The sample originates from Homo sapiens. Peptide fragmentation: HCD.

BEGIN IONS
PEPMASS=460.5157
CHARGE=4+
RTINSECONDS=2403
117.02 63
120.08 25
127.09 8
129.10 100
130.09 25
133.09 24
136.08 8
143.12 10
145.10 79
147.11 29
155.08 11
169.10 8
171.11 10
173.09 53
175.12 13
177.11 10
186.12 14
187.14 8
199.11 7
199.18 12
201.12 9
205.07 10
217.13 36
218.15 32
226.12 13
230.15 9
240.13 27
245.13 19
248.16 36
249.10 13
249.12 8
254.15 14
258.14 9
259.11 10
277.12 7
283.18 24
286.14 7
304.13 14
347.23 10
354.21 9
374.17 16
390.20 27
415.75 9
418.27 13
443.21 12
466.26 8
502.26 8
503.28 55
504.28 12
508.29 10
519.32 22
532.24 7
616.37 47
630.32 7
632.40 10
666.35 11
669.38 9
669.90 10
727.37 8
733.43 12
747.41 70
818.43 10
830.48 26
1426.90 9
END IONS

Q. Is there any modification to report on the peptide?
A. Negative.

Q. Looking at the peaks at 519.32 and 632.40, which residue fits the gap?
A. A gap of 113.08 fits leucine or isoleucine (L/I), residue mass 113.08.

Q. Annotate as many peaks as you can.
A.
- y1, 147.11
- y2, 248.16
- y3, 347.23
- y4, 418.27
- y5, 519.32
- y6, 632.40
- y7, 733.43
- y8, 830.48
- y8^2, 415.75
- y14^2, 669.38
- b2, 245.13
- b3, 374.17
- b4, 502.26
- b7, 727.37
- y1-H2O, 129.10
- y1-NH3, 130.09
- y2-H2O, 230.15
- y4-NH3^2, 201.12
- a2, 217.13
- int PGA, 226.12
- int KPG, 283.18
- int KPGA, 354.21
- int PGAPGK, 508.29
- imm(F), 120.08

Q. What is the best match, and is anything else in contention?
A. PFEKPGAPGKPTITAVTK
Estimated confidence: 99%

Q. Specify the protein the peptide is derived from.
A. Titin (TTN, Q8WZ42), residues 31748 to 31765.

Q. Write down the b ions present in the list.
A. b2, b3, b4 and b7.

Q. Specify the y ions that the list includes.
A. y1, y2, y3, y4, y5, y6, y7, y8 and y14.

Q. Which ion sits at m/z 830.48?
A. The ion at m/z 830.48 is y8, corresponding to the last 8 residues (PTITAVTK), charge 1+.